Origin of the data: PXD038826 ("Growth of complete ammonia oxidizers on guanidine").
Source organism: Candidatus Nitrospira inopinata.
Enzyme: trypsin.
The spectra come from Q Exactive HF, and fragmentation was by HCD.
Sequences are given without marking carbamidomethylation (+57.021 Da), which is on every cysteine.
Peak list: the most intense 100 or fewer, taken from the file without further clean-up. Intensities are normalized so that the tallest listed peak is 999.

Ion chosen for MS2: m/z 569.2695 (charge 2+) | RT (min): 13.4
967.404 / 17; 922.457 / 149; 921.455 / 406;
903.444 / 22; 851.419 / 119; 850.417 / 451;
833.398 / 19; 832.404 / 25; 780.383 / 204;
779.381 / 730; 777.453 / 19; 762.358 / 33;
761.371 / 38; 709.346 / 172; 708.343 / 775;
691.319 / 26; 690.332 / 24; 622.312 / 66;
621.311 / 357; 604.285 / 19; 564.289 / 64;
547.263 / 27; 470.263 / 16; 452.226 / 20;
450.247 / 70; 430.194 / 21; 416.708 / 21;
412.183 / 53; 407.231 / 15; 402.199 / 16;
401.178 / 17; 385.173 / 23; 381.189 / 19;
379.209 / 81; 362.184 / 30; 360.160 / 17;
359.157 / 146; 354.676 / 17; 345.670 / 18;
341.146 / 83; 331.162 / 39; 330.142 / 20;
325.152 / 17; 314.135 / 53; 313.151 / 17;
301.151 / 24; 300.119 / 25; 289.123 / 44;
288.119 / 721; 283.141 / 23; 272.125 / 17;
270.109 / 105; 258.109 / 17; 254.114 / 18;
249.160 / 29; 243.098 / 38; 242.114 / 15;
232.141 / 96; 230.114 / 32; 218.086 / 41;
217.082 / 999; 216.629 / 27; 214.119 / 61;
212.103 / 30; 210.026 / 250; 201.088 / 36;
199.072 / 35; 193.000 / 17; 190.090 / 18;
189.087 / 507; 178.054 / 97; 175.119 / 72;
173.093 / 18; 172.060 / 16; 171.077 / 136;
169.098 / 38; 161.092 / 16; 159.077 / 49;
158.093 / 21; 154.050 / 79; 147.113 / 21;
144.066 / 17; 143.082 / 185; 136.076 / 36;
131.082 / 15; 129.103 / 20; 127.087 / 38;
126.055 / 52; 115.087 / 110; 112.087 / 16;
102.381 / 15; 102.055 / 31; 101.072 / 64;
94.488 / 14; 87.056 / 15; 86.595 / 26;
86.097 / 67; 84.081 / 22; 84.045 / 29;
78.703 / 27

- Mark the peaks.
  y1 +R 175.119 | y2 +G 232.141 | y3 +F 379.209 | y4 +A 450.247 | y5 +N 564.289 | y6 +G 621.311 | y7 +S 708.343 | y7²⁺ 354.676 | y8 +A 779.381 | y9 +A 850.417 | y10 +A 921.455 | b2 +SE 217.082 | b3 +A 288.119 | b4 +A 359.157 | b5 +A 430.194 | y1-NH3 158.093 | y3-NH3 362.184 | y5-NH3 547.263 | y6-NH3 604.285 | y7-H2O 690.332 | y7-NH3 691.319 | y7-H2O²⁺ 345.670 | y8-H2O 761.371 | y8-NH3 762.358 | y8-H2O²⁺ 381.189 | y9-H2O 832.404 | y9-H2O²⁺ 416.708 | y10-H2O 903.444 | y10-H2O²⁺ 452.226 | b2-H2O 199.072 | b3-H2O 270.109 | b4-H2O 341.146 | b5-H2O 412.183 | a2 189.087 | a4 331.162 | a5 402.199 | internal AA-CO 115.087 | internal AS-CO 131.082 | internal AA 143.082 | internal AS 159.077 | internal EA-CO 173.093 | internal EA 201.088 | internal AAS-H2O 212.103 | internal AAA 214.119 | internal AAS 230.114 | internal EAA-H2O 254.114 | internal EAA 272.125 | internal AAAS 301.151 | internal ASGN 330.142 | immonium E-H2O 84.045 | immonium N 87.056 | immonium E 102.055 | immonium R-NH3 112.087 | a2 13C 190.090 | b2 13C 218.086 | b3 13C 289.123 | b4 13C 360.160 | y6 13C 622.312 | y7 13C 709.346 | y8 13C 780.383 | y9 13C 851.419 | y10 13C 922.457

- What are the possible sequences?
  SEAAASGNAFGR - almost certain

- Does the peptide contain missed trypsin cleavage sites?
  None were missed.

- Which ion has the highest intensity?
  The signal at m/z 217.082 is annotated b2: the first 2 residues (SE), charge 1+.

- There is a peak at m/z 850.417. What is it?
  That peak, m/z 850.417, is y9: the last 9 residues (AASGNAFGR), charge 1+.